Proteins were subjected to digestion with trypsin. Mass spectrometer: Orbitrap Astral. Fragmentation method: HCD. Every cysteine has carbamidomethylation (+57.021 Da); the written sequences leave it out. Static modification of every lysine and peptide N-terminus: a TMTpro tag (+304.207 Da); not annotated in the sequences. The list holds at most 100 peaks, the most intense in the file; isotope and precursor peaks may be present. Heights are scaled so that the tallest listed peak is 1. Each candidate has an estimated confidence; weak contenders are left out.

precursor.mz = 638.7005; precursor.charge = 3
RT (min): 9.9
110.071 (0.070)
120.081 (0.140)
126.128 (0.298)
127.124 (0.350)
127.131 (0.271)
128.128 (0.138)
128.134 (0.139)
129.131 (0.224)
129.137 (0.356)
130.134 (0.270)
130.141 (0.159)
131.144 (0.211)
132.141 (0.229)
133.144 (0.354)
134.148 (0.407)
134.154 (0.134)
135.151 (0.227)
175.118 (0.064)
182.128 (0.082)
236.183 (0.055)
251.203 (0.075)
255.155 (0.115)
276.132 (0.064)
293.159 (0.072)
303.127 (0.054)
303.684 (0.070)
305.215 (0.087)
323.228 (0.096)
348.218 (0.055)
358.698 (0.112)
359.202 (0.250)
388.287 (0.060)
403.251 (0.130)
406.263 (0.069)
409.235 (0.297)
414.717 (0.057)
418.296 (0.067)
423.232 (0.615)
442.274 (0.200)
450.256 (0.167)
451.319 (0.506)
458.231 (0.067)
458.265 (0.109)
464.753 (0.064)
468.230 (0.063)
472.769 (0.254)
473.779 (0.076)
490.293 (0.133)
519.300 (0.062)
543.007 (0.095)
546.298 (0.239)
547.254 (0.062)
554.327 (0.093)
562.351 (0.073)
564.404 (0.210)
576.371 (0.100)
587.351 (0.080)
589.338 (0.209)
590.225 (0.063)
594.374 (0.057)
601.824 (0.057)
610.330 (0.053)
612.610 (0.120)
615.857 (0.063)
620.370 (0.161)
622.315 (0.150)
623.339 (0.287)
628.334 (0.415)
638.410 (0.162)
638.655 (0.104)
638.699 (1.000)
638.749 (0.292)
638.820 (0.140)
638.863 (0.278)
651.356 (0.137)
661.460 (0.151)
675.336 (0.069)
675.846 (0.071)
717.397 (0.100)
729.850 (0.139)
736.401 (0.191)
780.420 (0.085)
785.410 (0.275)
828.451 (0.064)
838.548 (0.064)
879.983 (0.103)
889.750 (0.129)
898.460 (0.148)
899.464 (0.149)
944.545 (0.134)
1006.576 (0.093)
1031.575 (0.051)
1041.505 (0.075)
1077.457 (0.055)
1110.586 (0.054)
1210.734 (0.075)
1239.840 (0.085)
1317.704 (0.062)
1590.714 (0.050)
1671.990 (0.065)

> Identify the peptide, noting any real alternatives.
HFQQVFQMLK (0.99)

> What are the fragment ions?
H immonium: 110.071
F immonium: 120.081
reporter ion: 126.128
reporter ion: 127.124
reporter ion: 127.131
reporter ion: 128.128
reporter ion: 128.134
reporter ion: 129.131
reporter ion: 129.137
reporter ion: 130.134
reporter ion: 130.141
reporter ion: 131.144
reporter ion: 132.141
reporter ion: 133.144
reporter ion: 134.148
reporter ion: 134.154
reporter ion: 135.151
cleaved tag: 305.215
b3(2+): 359.202
b4-NH3(2+): 414.717
b4(2+): 423.232
b1: 442.274
y1: 451.319
b5(2+): 472.769
b6(2+): 546.298
y2: 564.404
b2: 589.338
b7-NH3(2+): 601.824
b7(2+): 610.330
p(3+): 638.699
b8(2+): 675.846
b3: 717.397

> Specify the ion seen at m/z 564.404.
m/z 564.404 is identified as y2, representing the last 2 residues (LK), charge 1+.